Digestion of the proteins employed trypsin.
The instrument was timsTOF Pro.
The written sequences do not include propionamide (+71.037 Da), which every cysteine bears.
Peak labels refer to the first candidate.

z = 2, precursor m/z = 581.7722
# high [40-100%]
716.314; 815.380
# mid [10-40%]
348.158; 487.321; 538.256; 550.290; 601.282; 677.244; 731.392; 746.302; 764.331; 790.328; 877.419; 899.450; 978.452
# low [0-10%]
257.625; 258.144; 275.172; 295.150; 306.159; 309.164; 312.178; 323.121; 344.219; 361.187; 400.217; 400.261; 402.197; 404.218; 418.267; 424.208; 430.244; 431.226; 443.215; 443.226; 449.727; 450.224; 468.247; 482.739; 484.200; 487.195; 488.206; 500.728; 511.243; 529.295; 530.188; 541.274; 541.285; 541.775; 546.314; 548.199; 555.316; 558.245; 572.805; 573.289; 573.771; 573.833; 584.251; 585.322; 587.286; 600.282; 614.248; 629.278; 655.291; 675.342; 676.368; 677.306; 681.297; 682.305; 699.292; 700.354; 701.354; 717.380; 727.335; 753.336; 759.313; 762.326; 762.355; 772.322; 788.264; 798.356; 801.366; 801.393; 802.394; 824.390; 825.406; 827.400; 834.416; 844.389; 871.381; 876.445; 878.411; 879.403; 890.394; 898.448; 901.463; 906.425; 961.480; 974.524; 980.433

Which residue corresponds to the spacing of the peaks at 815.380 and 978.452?
Measured gap 163.072 versus residue mass 163.063: a match to tyrosine (Y).

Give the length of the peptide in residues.
The peptide is 10 residues long.

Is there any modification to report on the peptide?
None.

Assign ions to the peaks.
{"y2 +HR": 312.178, "y3 +M": 443.215, "y4 +D": 558.245, "y5 +A": 629.278, "y6 +S": 716.314, "y7 +V": 815.380, "y8 +Y": 978.452, "y9 2+ +P": 538.256, "b3 +SPY": 348.158, "y2-NH3": 295.150, "y6-NH3": 699.292, "y7-NH3": 798.356, "b6-H2O": 587.286, "internal VSA": 258.144}

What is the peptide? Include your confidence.
SPYVSADMHR (0.99)

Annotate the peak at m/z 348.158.
The ion b3 gives the peak at m/z 348.158; it corresponds to the first 3 residues (SPY), charge 1+.

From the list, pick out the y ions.
y2, y3, y4, y5, y6, y7, y8 and y9.

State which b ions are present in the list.
b3.

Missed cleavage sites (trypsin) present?
Zero.